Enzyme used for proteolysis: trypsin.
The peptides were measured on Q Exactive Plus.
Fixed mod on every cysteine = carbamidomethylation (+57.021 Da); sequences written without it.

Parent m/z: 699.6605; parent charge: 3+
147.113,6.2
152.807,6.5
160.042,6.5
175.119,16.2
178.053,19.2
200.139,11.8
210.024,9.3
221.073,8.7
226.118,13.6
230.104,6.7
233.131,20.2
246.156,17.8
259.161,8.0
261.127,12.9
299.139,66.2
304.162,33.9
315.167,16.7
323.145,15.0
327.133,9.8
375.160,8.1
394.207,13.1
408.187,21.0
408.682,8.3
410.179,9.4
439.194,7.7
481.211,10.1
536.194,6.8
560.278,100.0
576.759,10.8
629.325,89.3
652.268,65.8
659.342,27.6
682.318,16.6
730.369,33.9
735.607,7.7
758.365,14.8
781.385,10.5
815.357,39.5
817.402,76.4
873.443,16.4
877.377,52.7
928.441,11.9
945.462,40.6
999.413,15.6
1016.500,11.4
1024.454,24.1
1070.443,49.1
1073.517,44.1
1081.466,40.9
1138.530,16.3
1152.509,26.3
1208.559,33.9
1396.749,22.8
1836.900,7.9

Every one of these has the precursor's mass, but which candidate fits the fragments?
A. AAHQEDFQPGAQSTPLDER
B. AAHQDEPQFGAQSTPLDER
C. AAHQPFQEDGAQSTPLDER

AAHQDEPQFGAQSTPLDER, candidate B.

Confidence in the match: almost certain
Peak labels: y5 (629.325), y7 (817.402), b6 (652.268), b8 (877.377), y10 (1073.517), b10 (1081.466), y8 (945.462), y2 (304.162), y6 (730.369), b11 (1152.509), b9 (1024.454), y5²⁺ (315.167), y1 (175.119), int. PQ (226.118), y8-NH3 (928.441), y9 (1016.500), b11²⁺ (576.759), b7²⁺ (375.160), b8²⁺ (439.194)